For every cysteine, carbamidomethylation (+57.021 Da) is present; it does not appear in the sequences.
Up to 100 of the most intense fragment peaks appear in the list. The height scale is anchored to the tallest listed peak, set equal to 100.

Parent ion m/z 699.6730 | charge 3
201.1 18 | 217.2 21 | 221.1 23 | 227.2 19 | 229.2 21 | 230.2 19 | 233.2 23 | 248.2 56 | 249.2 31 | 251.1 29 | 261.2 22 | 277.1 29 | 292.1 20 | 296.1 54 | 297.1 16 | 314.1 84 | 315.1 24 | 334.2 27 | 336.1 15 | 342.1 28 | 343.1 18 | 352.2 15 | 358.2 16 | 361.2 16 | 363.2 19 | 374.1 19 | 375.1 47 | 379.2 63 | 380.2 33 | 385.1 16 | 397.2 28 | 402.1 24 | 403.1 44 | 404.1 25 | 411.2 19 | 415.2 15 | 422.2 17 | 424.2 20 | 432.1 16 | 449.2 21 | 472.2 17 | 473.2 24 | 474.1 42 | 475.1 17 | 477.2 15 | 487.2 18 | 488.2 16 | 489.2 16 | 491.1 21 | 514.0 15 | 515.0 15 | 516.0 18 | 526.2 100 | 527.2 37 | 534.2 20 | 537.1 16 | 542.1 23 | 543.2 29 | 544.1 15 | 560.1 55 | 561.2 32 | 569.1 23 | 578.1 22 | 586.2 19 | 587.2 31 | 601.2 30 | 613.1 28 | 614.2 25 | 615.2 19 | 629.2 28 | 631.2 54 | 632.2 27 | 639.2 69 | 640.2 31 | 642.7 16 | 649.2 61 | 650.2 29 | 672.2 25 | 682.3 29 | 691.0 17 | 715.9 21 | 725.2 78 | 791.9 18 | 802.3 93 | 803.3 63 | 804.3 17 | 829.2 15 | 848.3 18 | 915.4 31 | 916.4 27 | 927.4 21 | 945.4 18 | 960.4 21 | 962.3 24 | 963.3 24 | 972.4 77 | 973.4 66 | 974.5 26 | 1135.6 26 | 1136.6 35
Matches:
* QAGYASAPTDYGLYLFMTK, 99%
Molecular formula: C97H141N21O29S
Theoretical neutral mass: 2095.9925 Da
Error: +2.2 ppm
Share of listed intensity explained: 35%
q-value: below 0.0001
Source protein: Protein DinB (dinB, Q02886)
Measured neutral mass: 2095.997 Da
Order taken from the database: Q1-A5, P8-T9, T18-K19
Labelled peaks: y2 248.2, y3 379.2, b9^2 424.2, b5 491.1, y4 526.2, y4+i 527.2, b6-18 560.1, b6 578.1, b7-18 631.2, b7-18+i 632.2, y5 639.2, y5+i 640.2, b7 649.2, b7+i 650.2, y12^2 725.2, y6 802.3, y6+i 803.3, y7 915.4, b10 962.3, y8 972.4, y9 1135.6

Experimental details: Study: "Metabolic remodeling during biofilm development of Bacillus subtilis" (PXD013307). The material is from Bacillus subtilis subsp. subtilis NCIB 3610 = ATCC 6051 = DSM 10. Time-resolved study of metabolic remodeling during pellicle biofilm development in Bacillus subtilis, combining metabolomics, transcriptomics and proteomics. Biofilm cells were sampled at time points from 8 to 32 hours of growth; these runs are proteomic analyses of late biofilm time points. The sample: strain: NCIB 3610; material: pellicle biofilm cells; time: 28 h. The enzyme used for digestion was trypsin. The experiment used HCD for fragmentation. Low-resolution MS/MS; allow 0.5 m/z on fragment masses.